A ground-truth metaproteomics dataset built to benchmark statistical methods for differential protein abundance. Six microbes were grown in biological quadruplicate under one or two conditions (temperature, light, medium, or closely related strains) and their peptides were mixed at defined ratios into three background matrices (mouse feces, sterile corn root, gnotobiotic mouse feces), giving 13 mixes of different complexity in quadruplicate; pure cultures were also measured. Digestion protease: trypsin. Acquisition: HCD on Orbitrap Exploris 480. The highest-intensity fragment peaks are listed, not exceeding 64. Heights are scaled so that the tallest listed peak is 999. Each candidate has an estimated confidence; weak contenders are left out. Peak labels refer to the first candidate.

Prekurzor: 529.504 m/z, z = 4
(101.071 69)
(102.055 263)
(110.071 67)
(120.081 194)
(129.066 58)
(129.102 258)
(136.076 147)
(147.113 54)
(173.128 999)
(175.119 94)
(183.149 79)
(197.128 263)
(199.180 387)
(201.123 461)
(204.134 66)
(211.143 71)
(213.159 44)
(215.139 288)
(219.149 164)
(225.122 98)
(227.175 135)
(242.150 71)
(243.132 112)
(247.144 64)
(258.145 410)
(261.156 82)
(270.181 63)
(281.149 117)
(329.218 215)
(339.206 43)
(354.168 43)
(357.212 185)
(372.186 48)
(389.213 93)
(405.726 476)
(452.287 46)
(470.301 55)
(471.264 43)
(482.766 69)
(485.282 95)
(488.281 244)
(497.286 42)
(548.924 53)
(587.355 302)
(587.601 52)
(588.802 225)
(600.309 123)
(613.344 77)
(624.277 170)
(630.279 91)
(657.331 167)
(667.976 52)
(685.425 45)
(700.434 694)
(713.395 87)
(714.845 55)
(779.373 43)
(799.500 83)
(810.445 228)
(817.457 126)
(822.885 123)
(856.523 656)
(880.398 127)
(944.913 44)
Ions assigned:
102.055	Imm-E
110.071	Imm-H
136.076	Imm-Y
175.119	y1
199.180	a2
227.175	b2
482.766	y7^2
548.924	y13^3
588.802	y9^2
630.279	y15^3
657.331	y10^2
667.976	y16^3
714.845	y11^2
779.373	y12^2
822.885	y13^2
880.398	y14^2
944.913	y15^2
Putative IDs: {"ILEDSEDHPDVEELYRR": "99%"}
Modified residues: none
Elemental formula: C90H139N25O34
Calculated monoisotopic mass: 2113.9916 Da
Matched intensity: 20%
Bond coverage: 10 of 16
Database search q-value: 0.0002
Species: Rhizobium leguminosarum
Measured neutral mass: 2113.987 Da
Order not fixed by the main ion series: P9-D10, V11-R16
Probable co-eluting peptide: SLGVLVVQNK [z=2] - y1 147.113, b2 201.123, b3 258.145, y2 261.156, b4 357.212, y3 389.213, y4 488.281, y6 700.434, y7 799.500, y8 856.523